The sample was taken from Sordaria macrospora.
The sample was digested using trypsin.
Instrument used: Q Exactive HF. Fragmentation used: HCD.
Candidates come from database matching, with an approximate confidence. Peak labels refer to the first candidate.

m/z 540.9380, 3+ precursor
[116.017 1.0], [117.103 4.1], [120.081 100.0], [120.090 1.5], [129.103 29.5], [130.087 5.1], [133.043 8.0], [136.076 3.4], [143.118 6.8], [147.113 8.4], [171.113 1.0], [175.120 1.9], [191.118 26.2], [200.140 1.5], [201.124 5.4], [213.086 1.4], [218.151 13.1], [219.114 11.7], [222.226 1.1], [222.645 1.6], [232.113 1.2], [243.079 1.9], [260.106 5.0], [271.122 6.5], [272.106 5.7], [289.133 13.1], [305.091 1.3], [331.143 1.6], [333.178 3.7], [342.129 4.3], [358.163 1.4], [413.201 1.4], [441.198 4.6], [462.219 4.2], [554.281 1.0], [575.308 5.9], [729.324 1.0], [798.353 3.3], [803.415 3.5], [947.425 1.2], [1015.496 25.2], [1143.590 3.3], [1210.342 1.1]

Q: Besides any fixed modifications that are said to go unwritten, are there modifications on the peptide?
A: Reportable modification: yes; carbamidomethylation on C4.

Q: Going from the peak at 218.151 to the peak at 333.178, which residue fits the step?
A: Delta = 115.027; match: aspartate (D) (residue mass 115.027).

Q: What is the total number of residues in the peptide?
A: 14 residues.

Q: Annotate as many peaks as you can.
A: 120.081 imm F | 129.103 y1-H2O | 130.087 y1-NH3 | 133.043 imm C(cam) | 143.118 internal AV-CO | 147.113 y1 | 171.113 internal AV | 191.118 a2 | 200.140 y2-H2O | 201.124 y2-NH3 | 213.086 internal PD | 218.151 y2 | 219.114 b2 | 232.113 internal VC(+57.02)-CO | 260.106 internal VC(+57.02) | 289.133 internal C(+57.02)K | 331.143 internal AVC(+57.02) | 333.178 y3 | 342.129 internal PDE | 358.163 internal LED | 441.198 internal PDEV | 462.219 y4 | 554.281 internal PDEVL | 575.308 y5 | 803.415 y7 | 947.425 b8 | 1015.496 y9 | 1143.590 y10

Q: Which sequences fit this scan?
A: FAVC(+57.02)KPDEVLEDAK
Estimated probability: 99%

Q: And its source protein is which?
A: Aminotransferase class I/classII large domain-containing protein (SMACR_04085, A0A8S8ZGY7), residues 441 to 454.

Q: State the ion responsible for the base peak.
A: The peak at m/z 120.081 is the ion imm F, which here means the immonium ion of phenylalanine.